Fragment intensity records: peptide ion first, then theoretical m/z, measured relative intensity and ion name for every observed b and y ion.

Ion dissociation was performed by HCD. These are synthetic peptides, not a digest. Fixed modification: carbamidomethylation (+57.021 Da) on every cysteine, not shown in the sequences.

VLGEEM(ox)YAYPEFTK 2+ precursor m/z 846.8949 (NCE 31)
147.113 80 y1+
213.160 219 b2+
248.160 131 y2+
270.181 135 b3+
395.229 200 y3+
399.224 48 b4+
524.271 34 y4+
528.266 26 b5+
621.324 999 y5+
784.388 397 y6+
797.361 35 y13++
855.425 281 y7+
909.402 50 b8+
1018.488 235 y8+
1165.523 73 y9+
1294.566 64 y10+
1480.630 102 y12+

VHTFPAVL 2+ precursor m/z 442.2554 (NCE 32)
132.102 999 y1+
231.170 241 y2+
237.135 648 b2+
291.655 115 b5++
338.182 543 b3+
399.260 170 y4+
485.251 776 b4+
582.303 56 b5+
653.341 855 b6+
752.409 101 b7+

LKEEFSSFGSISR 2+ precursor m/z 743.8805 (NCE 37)
175.119 371 y1+
242.186 224 b2+
262.151 54 y2+
371.229 239 b3+
375.235 35 y3+
462.267 38 y4+
500.271 49 b4+
519.289 204 y5+
666.357 187 y6+
687.338 124 y12++
734.372 17 b6+
753.389 250 y7+
840.421 644 y8+
987.489 599 y9+
1116.532 568 y10+
1245.575 999 y11+

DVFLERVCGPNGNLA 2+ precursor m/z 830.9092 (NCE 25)
203.139 95 y2+
215.103 97 b2+
317.182 19 y3+
362.171 220 b3+
374.203 16 y4+
475.255 68 b4+
488.246 6 y5+
585.299 117 y6+
587.290 5 b10++
604.298 41 b5+
642.321 360 y7+
644.311 29 b11++
650.327 24 y12++
672.822 91 b12++
723.862 54 y13++
729.843 241 b13++
760.399 176 b6+
786.385 999 b14++
802.351 187 y8+
859.467 452 b7+
901.420 44 y9+
1019.498 676 b8+
1057.521 89 y10+
1076.519 231 b9+
1173.572 7 b10+
1186.563 99 y11+
1287.615 107 b11+
1299.647 55 y12+
1344.636 59 b12+
1446.716 17 y13+
1458.679 95 b13+

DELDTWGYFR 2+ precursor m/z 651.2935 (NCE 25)
175.119 56 y1+
245.077 999 b2+
322.187 121 y2+
358.161 165 b3+
364.679 4 y5++
415.203 34 y6++
473.188 124 b4+
485.251 83 y3+
529.259 98 y8++
542.272 621 y4+
574.235 145 b5+
728.352 530 y5+
760.315 33 b6+
817.336 14 b7+
829.399 531 y6+
944.426 940 y7+
980.400 10 b8+
1057.510 505 y8+
1127.468 5 b9+

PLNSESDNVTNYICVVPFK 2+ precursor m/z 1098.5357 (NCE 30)
147.113 93 y1+
211.144 126 b2+
294.181 107 y2+
325.187 200 b3+
391.234 999 y3+
412.219 69 b4+
490.302 208 y4+
541.262 98 b5+
589.371 32 y5+
628.294 42 b6+
743.321 97 b7+
749.401 154 y6+
857.364 58 b8+
862.486 73 y7+
956.432 126 b9+
1025.549 50 y8+
1057.480 36 b10+
1139.592 65 y9+
1171.523 44 b11+
1240.639 191 y10+
1334.586 52 b12+
1339.708 46 y11+
1447.670 39 b13+
1453.751 48 y12+
1568.778 34 y13+
1607.701 11 b14+
1655.810 65 y14+
1706.769 12 b15+
1784.852 19 y15+
1805.837 16 b16+

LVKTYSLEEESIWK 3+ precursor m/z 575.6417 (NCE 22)
147.113 293 y1+
213.160 401 b2+
333.192 309 y2+
346.703 73 b6++
396.200 84 y6++
403.245 151 b7++
446.276 65 y3+
460.722 205 y7++
467.766 342 b8++
517.264 298 y8++
532.287 245 b9++
533.308 362 y4+
596.808 80 b10++
662.351 564 y5+
692.398 487 b6+
756.883 999 y12++
791.393 930 y6+
805.482 374 b7+
806.417 413 y13++
920.436 642 y7+
934.524 99 b8+

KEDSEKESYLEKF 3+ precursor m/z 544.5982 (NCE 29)
166.086 999 y1+
258.145 230 b2+
294.181 656 y2+
359.174 25 b6++
373.172 208 b3+
423.224 285 y3+
423.696 441 b7++
460.204 75 b4+
467.212 198 b8++
522.274 158 y8++
536.308 392 y4+
548.743 208 b9++
589.246 469 b5+
605.285 230 b10++
630.311 241 y10++
669.807 539 b11++
687.825 445 y11++
699.371 246 y5+
717.341 245 b6+
733.854 506 b12++
752.346 778 y12++
786.403 423 y6+
846.384 77 b7+
915.446 217 y7+
933.416 36 b8+
1043.541 24 y8+
1096.479 38 b9+
1209.563 59 b10+
1338.606 78 b11+

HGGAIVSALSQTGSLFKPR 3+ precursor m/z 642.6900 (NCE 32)
175.119 223 y1+
195.088 254 b2+
311.669 133 b7++
323.146 164 b4+
330.713 73 y5++
347.188 177 b8++
374.229 124 y6++
400.267 273 y3+
402.740 107 y7++
403.730 198 b9++
436.230 370 b5+
447.246 175 b10++
453.264 133 y8++
511.275 82 b11++
517.293 148 y9++
535.299 449 b6+
547.335 328 y4+
560.809 229 y10++
561.799 188 b12++
622.331 252 b7+
660.419 144 y5+
693.368 999 b8+
747.451 290 y6+
802.462 92 y15++
804.473 876 y7+
806.452 490 b9+
893.484 139 b10+
905.520 886 y8+
1033.579 370 y9+
1120.611 500 y10+

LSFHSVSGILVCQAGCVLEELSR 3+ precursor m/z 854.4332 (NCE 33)
175.119 97 y1+
201.123 18 b2+
262.151 191 y2+
375.235 149 y3+
464.748 86 b9++
485.251 72 b4+
504.278 241 y4+
521.290 178 b10++
570.824 39 b11++
572.283 100 b5+
633.320 317 y5+
671.351 134 b6+
711.329 82 y12++
746.404 497 y6+
750.387 94 b14++
758.383 86 b7+
815.405 266 b8+
817.405 27 y14++
845.473 288 y7+
928.489 723 b9+
1005.503 207 y8+
1041.573 569 b10+
1062.525 999 y9+
1133.562 543 y10+
1140.641 349 b11+
1261.620 246 y11+
1300.672 68 b12+
1421.651 262 y12+
1428.730 39 b13+
1520.720 49 y13+

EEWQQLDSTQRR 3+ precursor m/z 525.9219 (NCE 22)
259.092 86 b2+
280.667 10 y4++
324.183 94 y5++
381.696 245 y6++
438.238 443 y7++
502.268 999 y8++
566.297 709 y9++
573.230 7 b4+
647.358 10 y5+
659.337 812 y10++
723.858 38 y11++

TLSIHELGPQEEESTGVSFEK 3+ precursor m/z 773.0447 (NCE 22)
147.113 113 y1+
215.139 220 b2+
423.224 79 y3+
510.256 206 y4+
538.790 134 b10++
603.312 284 b11++
609.324 117 y5+
621.280 38 y11++
666.346 292 y6+
667.833 197 b12++
681.357 81 b6+
732.354 279 b13++
733.836 138 y13++
762.347 185 y14++
767.393 999 y7+
775.870 104 b14++
794.441 224 b7+
851.462 134 b8+
854.425 418 y8+
983.468 295 y9+
1051.997 141 y19++
1076.573 198 b10+
1112.511 160 y10+
1205.616 73 b11+
1241.553 127 y11+